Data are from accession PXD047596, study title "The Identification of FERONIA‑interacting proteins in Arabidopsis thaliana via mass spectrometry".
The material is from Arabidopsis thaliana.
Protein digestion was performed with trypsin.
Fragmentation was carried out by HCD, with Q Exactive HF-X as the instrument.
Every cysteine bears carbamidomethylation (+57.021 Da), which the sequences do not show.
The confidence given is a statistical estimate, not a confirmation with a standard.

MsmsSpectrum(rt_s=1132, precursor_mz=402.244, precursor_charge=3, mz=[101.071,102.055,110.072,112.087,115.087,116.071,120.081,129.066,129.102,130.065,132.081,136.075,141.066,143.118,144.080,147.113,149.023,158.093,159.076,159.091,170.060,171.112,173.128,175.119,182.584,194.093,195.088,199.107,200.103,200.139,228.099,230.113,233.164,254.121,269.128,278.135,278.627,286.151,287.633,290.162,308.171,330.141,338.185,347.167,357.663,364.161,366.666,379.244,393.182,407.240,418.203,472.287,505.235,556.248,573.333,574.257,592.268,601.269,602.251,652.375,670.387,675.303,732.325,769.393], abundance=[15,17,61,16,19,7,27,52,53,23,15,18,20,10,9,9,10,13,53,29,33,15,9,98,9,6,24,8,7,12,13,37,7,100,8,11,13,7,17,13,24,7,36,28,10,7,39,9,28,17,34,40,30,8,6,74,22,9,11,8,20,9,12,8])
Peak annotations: 175.119 (y(1)), 472.287 (y(4)), 573.333 (y(5)), 670.387 (y(6)), 195.088 (b(2)), 308.171 (b(3)), 407.240 (b(4)), 158.093 (y(1)-NH3), 652.375 (y(6)-H2O), 290.162 (b(3)-H2O), 379.244 (a(4)), 110.072 (imm. H), 112.087 (imm. R-NH3)
Sequence: HGLVKPTPTVR
Conf.: almost certain, 99%
Other candidates: none close
Formula: C54H93N17O14
Calculated mass: 1203.7088 Da
Matched intensity: 25%
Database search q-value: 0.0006
Measured neutral mass: 1203.710 Da
Order taken from the database: H1-G2, P8-V10